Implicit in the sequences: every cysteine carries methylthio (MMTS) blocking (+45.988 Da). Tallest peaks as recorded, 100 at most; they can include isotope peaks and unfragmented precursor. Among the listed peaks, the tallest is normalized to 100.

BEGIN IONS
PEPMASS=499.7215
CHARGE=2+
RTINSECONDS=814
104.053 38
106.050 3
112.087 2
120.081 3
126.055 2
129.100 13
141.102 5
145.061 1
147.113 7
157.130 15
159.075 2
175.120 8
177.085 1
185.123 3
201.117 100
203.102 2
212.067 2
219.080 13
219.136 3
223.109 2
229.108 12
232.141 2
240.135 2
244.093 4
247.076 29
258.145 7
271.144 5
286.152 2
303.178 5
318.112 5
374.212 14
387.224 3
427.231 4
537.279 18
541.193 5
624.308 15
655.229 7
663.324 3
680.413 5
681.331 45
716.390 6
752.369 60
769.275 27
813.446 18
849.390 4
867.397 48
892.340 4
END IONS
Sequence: MDAGSYAAGR, probability 99%
Molecular formula: C40H63N13O15S
Calculated mass: 997.4287 Da
Error: -0.3 ppm
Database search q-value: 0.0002
From protein: Glutathione S-transferase A (EOD39_11573, A0A662YS98)
Residues: 207-216
Order not shown by the fragments: none
Identified fragments: 752.369 [y(8)]; 867.397 [y(9)]; 681.331 [y(7)]; 104.053 [M immonium]; 247.076 [b(2)]; 537.279 [y(5)]; 624.308 [y(6)]; 374.212 [y(4)]; 219.080 [a(2)]; 175.120 [y(1)]; 318.112 [b(3)]; 303.178 [y(3)]; 849.390 [y(9)-H2O]; 244.093 [DAG internal]; 663.324 [y(7)-H2O]; 286.152 [y(3)-NH3]; 232.141 [y(2)]; 112.087 [R-NH3 immonium]; 145.061 [GS internal]

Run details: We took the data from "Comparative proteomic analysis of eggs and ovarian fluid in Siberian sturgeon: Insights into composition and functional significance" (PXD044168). The sample was sourced from Acipenser baerii. Protein digestion was performed with trypsin. Spectrometer: Orbitrap Exploris 480.